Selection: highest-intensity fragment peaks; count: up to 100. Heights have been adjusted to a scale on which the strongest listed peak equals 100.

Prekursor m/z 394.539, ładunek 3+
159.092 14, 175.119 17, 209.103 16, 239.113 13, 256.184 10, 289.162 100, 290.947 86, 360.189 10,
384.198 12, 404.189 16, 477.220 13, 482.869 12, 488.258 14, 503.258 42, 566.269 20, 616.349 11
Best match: HAASQAIVDNR 99%
Formula: C48H80N18O17
Calculated mass: 1180.5949 Da
Matched intensity: 58%
Bond coverage: 6 of 10
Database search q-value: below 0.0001
Species: Pseudomonas aeruginosa
Measured neutral mass: 1180.595 Da
Ions assigned: 175.119 is y1+, 209.103 is b2+, 239.113 is b5-H2O++, 289.162 is y2+, 404.189 is y3+, 477.220 is b5-H2O+, 503.258 is y4+, 566.269 is b6+

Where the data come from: Origin (species): Pseudomonas aeruginosa PAO1. Cell pellets lysed in HEPES/SDS, benzonase, DTT/iodoacetamide, magnetic bead (SP3-like) clean-up, trypsin digestion; C18 nanoLC 240-min gradient on Q Exactive, DDA top10 and DIA 24 m/z windows. Sample conditions: material: cells; medium: M9 minimal medium; time: 16 h (mid-log phase). Digestion protease: trypsin. Measurements were performed with Q Exactive as the instrument.